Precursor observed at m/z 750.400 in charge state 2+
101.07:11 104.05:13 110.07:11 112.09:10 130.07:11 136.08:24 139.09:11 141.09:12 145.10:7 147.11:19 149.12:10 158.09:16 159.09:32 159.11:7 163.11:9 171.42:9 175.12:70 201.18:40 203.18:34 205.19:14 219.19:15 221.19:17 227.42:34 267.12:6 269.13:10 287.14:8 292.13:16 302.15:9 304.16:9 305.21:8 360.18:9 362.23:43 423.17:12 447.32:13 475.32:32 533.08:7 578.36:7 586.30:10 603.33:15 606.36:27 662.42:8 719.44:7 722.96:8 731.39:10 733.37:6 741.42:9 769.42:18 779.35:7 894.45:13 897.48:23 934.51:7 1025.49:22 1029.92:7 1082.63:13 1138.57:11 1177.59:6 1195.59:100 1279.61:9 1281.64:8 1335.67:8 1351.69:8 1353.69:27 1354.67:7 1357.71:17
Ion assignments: [(175.12, "y1"), (304.16, "y2"), (603.33, "y4"), (731.39, "y5"), (894.45, "y6"), (1025.49, "y7"), (1138.57, "y8"), (362.23, "b1"), (475.32, "b2"), (606.36, "b3"), (769.42, "b4"), (897.48, "b5"), (158.09, "y1-NH3"), (287.14, "y2-NH3"), (586.30, "y4-NH3"), (447.32, "a2"), (578.36, "a3"), (292.13, "internal YQ"), (423.17, "internal MYQ"), (101.07, "immonium Q"), (104.05, "immonium M"), (112.09, "immonium R-NH3"), (136.08, "immonium Y"), (159.09, "immonium W"), (305.21, "cleaved tag")]
Best hit: (itraq8)-GLMYQWIER
ID confidence: 99%
Alternatives: none found
Mods: an iTRAQ 8-plex tag on the N-terminus | Cleavages seen: 7 of 8 | Measured neutral mass: 1498.785 Da | Order not fixed by the main ion series: W6-I7

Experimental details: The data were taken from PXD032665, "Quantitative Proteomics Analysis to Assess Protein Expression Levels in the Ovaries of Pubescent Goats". organism=Capra hircus. Ovarian proteins extracted, trypsin digested, iTRAQ labelled and pooled; Easy-nLC 1200 C18 nano-LC (60 min gradient) coupled to Orbitrap Exploris 480, nano-ESI positive, data-dependent acquisition with HCD. Conditions of this sample: strain: Anhui white goat; material: ovary; itraq mix: prepubertal and pubertal ovaries. Digestion was done with trypsin.